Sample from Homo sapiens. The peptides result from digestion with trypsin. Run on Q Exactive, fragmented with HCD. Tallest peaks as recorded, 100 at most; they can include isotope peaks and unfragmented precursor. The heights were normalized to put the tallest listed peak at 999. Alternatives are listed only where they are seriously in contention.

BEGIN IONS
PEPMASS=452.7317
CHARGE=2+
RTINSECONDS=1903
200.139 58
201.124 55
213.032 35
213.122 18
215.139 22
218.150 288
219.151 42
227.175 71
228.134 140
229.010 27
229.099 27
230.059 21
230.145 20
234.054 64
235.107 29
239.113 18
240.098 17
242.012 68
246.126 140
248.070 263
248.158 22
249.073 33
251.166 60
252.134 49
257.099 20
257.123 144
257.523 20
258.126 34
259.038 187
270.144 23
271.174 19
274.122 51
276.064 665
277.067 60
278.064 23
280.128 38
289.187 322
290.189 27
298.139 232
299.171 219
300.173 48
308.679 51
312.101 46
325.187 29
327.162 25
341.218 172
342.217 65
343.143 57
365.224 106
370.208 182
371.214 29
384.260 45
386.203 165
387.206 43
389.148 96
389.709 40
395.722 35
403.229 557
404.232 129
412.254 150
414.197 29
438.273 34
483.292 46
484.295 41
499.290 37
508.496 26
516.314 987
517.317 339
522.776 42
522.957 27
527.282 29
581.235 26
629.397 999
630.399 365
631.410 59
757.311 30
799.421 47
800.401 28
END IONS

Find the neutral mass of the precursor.
903.449 Da, found by subtracting 1.00728 from the m/z and multiplying the difference by 2.

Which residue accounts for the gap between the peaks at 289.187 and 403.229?
Measured gap 114.042 versus residue mass 114.043: a match to asparagine (N).

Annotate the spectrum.
  200.139 y2-18
  201.124 y2-17
  218.150 y2
  219.151 y2 iso1
  227.175 int LI
  228.134 int IN
  246.126 int C[Carbamidomethyl]L-28
  248.070 a2
  249.073 a2 iso1
  257.123 int NAA
  258.126 int NAA iso1
  271.174 y3-18
  274.122 int C[Carbamidomethyl]L
  276.064 b2
  277.067 b2 iso1
  289.187 y3
  290.189 y3 iso1
  299.171 int INA
  300.173 int INA iso1
  341.218 int LIN
  370.208 int INAA
  371.214 int INAA iso1
  386.203 y4-17
  387.206 int C[Carbamidomethyl]LI
  389.148 b3
  403.229 y4
  404.232 y4 iso1
  412.254 int LINA
  499.290 y5-17
  516.314 y5
  517.317 y5 iso1
  629.397 y6
  630.399 y6 iso1

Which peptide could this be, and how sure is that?
DC[Carbamidomethyl]LINAAK [99%]

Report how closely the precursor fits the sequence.
The theoretical m/z is 452.7315, which gives an error of +0.5 ppm.

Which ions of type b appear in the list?
b2 and b3.

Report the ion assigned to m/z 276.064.
Ion b2 is the peak at m/z 276.064: the first 2 residues (DC), charge 1+.